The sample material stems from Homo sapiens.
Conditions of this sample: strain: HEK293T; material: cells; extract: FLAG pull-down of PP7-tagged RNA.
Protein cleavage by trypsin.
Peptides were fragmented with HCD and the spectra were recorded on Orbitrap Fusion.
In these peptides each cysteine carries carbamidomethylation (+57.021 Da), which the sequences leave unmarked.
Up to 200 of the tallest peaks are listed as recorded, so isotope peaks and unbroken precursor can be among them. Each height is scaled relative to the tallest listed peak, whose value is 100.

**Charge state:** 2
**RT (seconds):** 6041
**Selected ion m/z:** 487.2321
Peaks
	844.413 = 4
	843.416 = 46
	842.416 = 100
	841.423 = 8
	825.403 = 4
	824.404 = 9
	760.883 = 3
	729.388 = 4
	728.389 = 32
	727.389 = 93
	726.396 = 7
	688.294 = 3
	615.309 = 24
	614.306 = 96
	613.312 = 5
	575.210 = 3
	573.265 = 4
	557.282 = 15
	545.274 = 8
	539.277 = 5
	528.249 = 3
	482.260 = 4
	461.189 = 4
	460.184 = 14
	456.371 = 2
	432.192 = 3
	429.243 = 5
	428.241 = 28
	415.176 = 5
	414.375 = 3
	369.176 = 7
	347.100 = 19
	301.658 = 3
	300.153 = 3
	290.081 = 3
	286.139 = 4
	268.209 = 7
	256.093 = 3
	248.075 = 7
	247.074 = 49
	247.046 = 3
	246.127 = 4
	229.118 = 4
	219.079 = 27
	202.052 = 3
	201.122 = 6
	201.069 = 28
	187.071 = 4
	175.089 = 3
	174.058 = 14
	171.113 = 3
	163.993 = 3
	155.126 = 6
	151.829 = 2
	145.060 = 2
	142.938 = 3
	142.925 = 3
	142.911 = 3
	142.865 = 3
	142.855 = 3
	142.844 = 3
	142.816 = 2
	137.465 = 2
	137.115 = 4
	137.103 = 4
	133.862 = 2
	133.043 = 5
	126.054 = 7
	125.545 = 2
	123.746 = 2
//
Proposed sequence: MDLGECLK(+8) 99%
Chemical formula: C33[13C]6H68N8[15N]2O14S2
Theoretical neutral mass: 972.4500 Da
Precursor error: -0.4 ppm
Matched intensity: 78%
Bond coverage: 7 of 7
Labelled peaks: 155.126 -> y1 | 268.209 -> y2 | 428.241 -> y3 | 557.282 -> y4 | 614.306 -> y5 | 727.389 -> y6 | 842.416 -> y7 | 247.074 -> b2 | 137.115 -> y1-H2O | 539.277 -> y4-H2O | 824.404 -> y7-H2O | 219.079 -> a2 | 171.113 -> LG internal | 187.071 -> GE internal | 201.122 -> DL-CO internal | 229.118 -> DL internal | 286.139 -> DLG internal | 290.081 -> EC internal | 300.153 -> LGE internal | 347.100 -> GEC internal | 460.184 -> LGEC internal | 133.043 -> C(cam) immonium | 248.075 -> b2 13C | 429.243 -> y3 13C | 461.189 -> LGEC internal 13C | 615.309 -> y5 13C | 728.389 -> y6 13C | 729.388 -> y6 13C2 | 825.403 -> y7-H2O 13C | 843.416 -> y7 13C | 844.413 -> y7 13C2